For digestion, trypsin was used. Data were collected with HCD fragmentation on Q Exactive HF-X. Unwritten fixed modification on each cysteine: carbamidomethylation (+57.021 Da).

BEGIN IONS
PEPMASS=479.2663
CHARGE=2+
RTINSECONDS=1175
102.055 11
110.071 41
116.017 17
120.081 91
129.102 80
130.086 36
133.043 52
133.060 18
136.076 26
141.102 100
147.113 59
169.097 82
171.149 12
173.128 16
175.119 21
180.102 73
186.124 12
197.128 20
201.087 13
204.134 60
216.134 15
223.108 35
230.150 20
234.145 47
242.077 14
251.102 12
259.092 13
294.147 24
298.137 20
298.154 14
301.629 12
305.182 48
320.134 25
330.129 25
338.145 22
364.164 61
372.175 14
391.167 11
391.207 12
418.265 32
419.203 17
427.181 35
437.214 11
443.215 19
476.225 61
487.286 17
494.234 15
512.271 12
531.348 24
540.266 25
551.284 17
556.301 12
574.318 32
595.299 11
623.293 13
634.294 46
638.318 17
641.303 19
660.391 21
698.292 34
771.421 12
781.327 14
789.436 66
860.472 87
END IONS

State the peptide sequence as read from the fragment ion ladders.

The neutral mass calculated from the precursor m/z 479.2663 and charge 2+ is 956.518 Da.

Stepping through the y ions from the C-terminus, beginning from water plus a proton (19.018):
y1 147.113: +128.095 = K
y2 234.145: +87.032 = S
y3 305.182: +71.037 = A
y4 418.265: +113.083 = L/I
y5 531.348: +113.083 = L/I
y6 660.391: +129.043 = E
y7 789.436: +129.045 = E
y8 860.472: +71.036 = A
How far from the last y ion to MH+? 97.05 = P

b ions read from the N-terminal end; the starting point is a proton (1.007):
b2 169.097: +168.090 = possibly A + P
b3 298.137: +129.040 = E
b4 427.181: +129.044 = E
b5 540.266: +113.085 = L/I

Peptide matched to the spectrum: PAEEILASK, computed mass 956.518 Da. Note that the steps do not separate L from I.

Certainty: 99%
Fragment ions: 102.055 -> immonium E; 129.102 -> y(1)-H2O; 130.086 -> y(1)-NH3; 141.102 -> a(2); 147.113 -> y(1); 169.097 -> b(2); 216.134 -> y(2)-H2O; 234.145 -> y(2); 298.137 -> b(3); 305.182 -> y(3); 330.129 -> int AEE; 372.175 -> int EEI; 418.265 -> y(4); 427.181 -> b(4); 443.215 -> int AEEI; 512.271 -> a(5); 531.348 -> y(5); 540.266 -> b(5); 660.391 -> y(6); 771.421 -> y(7)-H2O; 789.436 -> y(7); 860.472 -> y(8)